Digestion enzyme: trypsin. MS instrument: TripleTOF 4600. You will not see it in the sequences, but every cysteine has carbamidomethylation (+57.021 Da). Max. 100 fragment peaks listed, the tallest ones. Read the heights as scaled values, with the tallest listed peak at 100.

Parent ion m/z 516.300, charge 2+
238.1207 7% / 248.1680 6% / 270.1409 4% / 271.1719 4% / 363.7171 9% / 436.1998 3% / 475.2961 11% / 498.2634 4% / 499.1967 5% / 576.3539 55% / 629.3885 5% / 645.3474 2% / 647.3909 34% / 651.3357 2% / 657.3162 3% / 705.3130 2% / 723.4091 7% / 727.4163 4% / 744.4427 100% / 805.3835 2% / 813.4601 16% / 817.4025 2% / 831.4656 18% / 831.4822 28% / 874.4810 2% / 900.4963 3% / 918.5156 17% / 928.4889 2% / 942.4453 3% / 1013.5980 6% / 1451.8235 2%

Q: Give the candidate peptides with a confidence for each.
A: {"LSSPKERSK": 0.99}

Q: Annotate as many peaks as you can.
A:
270.14 b3-H2O
363.72 y6-H2O++
647.39 y5
727.42 y6-NH3
744.44 y6
813.46 y7-H2O
831.47 y7
900.50 y8-H2O
918.52 y8

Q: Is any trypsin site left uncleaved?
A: Yes, 2; the enzyme did not cut after K5 and R7.

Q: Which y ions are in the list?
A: y5, y6, y7 and y8.